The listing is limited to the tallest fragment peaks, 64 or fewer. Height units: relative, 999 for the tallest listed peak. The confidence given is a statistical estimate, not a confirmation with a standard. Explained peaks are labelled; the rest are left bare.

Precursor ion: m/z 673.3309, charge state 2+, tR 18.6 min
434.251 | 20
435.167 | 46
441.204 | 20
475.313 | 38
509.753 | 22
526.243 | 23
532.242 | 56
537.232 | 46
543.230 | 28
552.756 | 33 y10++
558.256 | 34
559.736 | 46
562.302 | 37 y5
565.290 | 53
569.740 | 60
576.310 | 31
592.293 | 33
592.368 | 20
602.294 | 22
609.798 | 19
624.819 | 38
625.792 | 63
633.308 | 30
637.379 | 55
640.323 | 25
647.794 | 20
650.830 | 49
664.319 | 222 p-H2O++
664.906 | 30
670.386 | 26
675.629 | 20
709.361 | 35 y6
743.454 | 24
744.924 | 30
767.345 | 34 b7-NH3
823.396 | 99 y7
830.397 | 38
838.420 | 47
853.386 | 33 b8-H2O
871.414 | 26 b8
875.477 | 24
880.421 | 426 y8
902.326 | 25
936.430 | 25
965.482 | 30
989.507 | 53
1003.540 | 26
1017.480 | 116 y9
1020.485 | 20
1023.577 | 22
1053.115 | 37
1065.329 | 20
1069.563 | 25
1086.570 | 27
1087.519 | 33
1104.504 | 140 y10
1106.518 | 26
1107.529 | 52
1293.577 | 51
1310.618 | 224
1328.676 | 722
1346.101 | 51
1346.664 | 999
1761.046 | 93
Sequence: QISHGNFSTQAR
Conf.: 99%
Elemental formula: C56H88N20O19
Precursor mass error: -4.6 ppm
Share of listed intensity explained: 25%
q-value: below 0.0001
Residues the ladder does not order: Q1-I2, T9-R12

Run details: Sample from Homo sapiens. The sample: material: esophageal biopsy. Digest: trypsin. Spectra were acquired on timsTOF Pro 2.